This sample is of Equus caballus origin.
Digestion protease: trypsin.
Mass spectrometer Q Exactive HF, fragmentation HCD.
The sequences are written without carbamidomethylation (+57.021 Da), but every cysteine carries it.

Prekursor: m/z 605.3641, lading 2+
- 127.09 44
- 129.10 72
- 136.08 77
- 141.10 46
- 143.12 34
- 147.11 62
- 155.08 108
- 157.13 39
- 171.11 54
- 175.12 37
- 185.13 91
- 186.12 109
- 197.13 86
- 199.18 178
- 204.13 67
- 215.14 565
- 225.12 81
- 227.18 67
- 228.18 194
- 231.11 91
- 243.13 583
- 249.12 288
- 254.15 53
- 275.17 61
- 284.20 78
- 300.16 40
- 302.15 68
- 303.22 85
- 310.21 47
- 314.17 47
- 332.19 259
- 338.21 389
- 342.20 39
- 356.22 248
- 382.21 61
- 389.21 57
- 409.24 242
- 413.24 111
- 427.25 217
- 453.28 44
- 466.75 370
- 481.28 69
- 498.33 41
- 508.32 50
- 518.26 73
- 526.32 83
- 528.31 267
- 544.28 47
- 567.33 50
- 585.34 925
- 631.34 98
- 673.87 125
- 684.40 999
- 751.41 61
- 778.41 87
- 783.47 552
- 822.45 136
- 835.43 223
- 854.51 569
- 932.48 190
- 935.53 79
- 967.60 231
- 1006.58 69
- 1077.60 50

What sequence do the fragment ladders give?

A precursor at m/z 605.3641 with charge 2+ means a neutral mass of 1208.714 Da.

Starting from water plus a proton (19.018), the y series reads from the C-terminus:
y1 147.11: +128.09 = K
y2 204.13: +57.02 = G
y3 275.17: +71.04 = A
y4 332.19: +57.02 = G
y6 528.31: +196.12 = possibly P + V
y7 585.34: +57.03 = G
y8 684.40: +99.06 = V
y9 783.47: +99.07 = V
y10 854.51: +71.04 = A
y11 967.60: +113.09 = L/I
From the last y ion to the whole peptide (MH+): 242.12 = possibly E + L/I, or K + N, or N + Q

Stepping through the b ions from the N-terminus, beginning from a proton (1.007):
b2 243.13: +242.12 = possibly E + L/I, or K + N
b3 356.22: +113.09 = L/I
b4 427.25: +71.03 = A
b5 526.32: +99.07 = V

These steps get as far as (242.12 Da)LAVVG(196.12 Da)GAGK, leaving the gaps open. Any L could be I.

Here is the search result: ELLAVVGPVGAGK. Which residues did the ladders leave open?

242.12 Da is EL, whose residues add up to 242.127.
196.12 Da is PV, whose residues add up to 196.121.
Peptide mass: 1208.713 Da (calculated).

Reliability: 99%
Marked peaks: 127.09 -> GP-CO internal | 129.10 -> y1-H2O | 143.12 -> AV-CO internal | 147.11 -> y1 | 155.08 -> GP internal | 157.13 -> LA-CO internal | 171.11 -> AV internal | 185.13 -> LA internal | 186.12 -> y2-H2O | 197.13 -> PV internal | 199.18 -> LL-CO internal | 204.13 -> y2 | 215.14 -> a2 | 225.12 -> b2-H2O | 227.18 -> LL internal | 243.13 -> b2 | 254.15 -> VGP internal | 275.17 -> y3 | 284.20 -> LAV internal | 332.19 -> y4 | 338.21 -> b3-H2O | 356.22 -> b3 | 382.21 -> PVGAG internal | 409.24 -> b4-H2O | 427.25 -> b4 | 498.33 -> a5 | 508.32 -> b5-H2O | 526.32 -> b5 | 528.31 -> y6 | 585.34 -> y7 | 684.40 -> y8 | 783.47 -> y9 | 854.51 -> y10 | 967.60 -> y11